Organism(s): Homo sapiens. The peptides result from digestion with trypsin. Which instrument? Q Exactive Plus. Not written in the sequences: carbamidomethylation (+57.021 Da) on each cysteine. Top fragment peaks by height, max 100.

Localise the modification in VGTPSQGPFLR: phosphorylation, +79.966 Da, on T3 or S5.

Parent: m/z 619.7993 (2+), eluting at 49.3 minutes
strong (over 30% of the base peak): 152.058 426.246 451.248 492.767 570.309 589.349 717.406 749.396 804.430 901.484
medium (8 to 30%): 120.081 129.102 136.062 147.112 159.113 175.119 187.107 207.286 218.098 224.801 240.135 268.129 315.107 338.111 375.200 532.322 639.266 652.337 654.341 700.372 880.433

y8++ at 451.248, y7 at 804.430 and y8 at 901.484: consistent with T3, not with S5. T3 bears the modification, and the peptide is VGT[Phospho]PSQGPFLR.

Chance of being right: 99%
Annotation: {"120.081": "immonium F", "129.102": "a2", "175.119": "y1", "240.135": "b3-H3PO4", "338.111": "b3", "451.248": "y8++", "492.767": "y9-H3PO4++", "532.322": "y4", "589.349": "y5", "700.372": "y6-NH3", "717.406": "y6", "804.430": "y7", "901.484": "y8"}